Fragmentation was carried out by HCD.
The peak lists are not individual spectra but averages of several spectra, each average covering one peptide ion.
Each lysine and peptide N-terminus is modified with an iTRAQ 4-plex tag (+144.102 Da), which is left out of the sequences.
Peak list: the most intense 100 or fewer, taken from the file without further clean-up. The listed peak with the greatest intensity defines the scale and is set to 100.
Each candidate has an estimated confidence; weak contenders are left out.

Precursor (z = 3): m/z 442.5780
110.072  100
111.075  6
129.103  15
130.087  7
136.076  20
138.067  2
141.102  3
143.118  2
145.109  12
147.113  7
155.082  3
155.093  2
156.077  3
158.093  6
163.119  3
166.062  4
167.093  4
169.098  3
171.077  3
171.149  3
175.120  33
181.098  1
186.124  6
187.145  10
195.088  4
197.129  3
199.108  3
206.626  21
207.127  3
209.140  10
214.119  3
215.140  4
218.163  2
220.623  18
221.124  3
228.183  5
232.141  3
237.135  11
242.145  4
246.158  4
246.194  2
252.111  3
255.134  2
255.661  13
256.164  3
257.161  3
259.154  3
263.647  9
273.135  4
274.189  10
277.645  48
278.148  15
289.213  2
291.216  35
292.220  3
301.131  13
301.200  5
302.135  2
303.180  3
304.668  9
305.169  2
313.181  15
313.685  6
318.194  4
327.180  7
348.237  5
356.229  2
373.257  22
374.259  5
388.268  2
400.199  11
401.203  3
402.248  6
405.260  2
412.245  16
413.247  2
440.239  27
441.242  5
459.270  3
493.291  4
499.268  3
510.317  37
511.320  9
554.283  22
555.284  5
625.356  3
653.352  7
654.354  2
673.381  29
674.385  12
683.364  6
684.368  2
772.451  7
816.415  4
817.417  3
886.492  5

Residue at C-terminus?
Arginine, R.

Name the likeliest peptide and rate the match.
{"TGHNVYHVVR": "confident"}

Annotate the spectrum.
175.120 y1, 274.189 y2, 373.257 y3, 510.317 y4, 255.661 y4(2+), 673.381 y5, 772.451 y6, 886.492 y7, 246.158 b1, 303.180 b2, 440.239 b3, 220.623 b3(2+), 554.283 b4, 277.645 b4(2+), 653.352 b5, 327.180 b5(2+), 816.415 b6, 158.093 y1-NH3, 257.161 y2-NH3, 356.229 y3-NH3, 493.291 y4-NH3, 400.199 b6-NH3(2+), 218.163 a1, 412.245 a3, 625.356 a5, 167.093 internal-GH-CO, 186.124 internal-NV-CO, 195.088 internal-GH, 209.140 internal-HV-CO, 214.119 internal-NV, 237.135 internal-HV, 252.111 internal-HN, 273.135 internal-YH-CO, 301.131 internal-YH, 499.268 internal-VYHV, 110.072 imm(H), 136.076 imm(Y), 145.109 cleaved tag, 111.075 imm(H)+i, 221.124 b3(2+)+i, 256.164 y4(2+)+i, 278.148 b4(2+)+i, 302.135 internal-YH+i, 374.259 y3+i, 413.247 a3+i, 441.242 b3+i, 511.320 y4+i, 555.284 b4+i, 654.354 b5+i, 674.385 y5+i, 817.417 b6+i

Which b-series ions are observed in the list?
b1, b2, b3, b4, b5 and b6.

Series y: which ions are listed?
y1, y2, y3, y4, y5, y6 and y7.